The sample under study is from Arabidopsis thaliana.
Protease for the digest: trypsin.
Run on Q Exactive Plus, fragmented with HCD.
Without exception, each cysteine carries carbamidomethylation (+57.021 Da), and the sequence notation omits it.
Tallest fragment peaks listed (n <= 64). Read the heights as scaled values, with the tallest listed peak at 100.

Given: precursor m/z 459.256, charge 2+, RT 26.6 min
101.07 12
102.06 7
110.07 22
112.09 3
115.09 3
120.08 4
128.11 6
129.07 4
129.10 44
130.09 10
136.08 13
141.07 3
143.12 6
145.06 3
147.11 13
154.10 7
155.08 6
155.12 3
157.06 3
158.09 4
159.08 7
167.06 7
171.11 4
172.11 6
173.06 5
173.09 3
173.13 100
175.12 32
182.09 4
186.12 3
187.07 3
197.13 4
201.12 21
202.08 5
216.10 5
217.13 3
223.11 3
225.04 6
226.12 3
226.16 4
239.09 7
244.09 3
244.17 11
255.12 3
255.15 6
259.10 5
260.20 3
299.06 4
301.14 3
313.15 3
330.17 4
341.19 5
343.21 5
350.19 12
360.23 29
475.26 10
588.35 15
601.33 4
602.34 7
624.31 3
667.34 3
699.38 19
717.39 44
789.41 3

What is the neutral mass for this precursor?
With 1.00728 as the proton mass, (m/z − 1.00728) × 2 = 916.497 Da.

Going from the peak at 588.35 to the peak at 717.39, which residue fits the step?
Taking the difference yields 129.04, in agreement with glutamate (E), residue mass 129.04.

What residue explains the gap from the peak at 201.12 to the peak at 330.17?
Taking the difference yields 129.05, in agreement with glutamate (E), residue mass 129.04.

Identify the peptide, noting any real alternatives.
TVELDGKR, probability 99%

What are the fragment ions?
imm(E) 102.06, imm(R-17) 112.09, internal DG-28 145.06, y1-17 158.09, internal DG 173.06, a2 173.13, y1 175.12, internal GK 186.12, b2 201.12, b3 330.17, y3-17 343.21, y6-18(2+) 350.19, y3 360.23, y4 475.26, y5 588.35, y6-18 699.38, y6 717.39

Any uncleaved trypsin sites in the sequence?
The number of missed sites is 1: after K7.

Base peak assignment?
The ion at m/z 173.13 is a2, corresponding to the first 2 residues (TV), charge 1+, minus CO.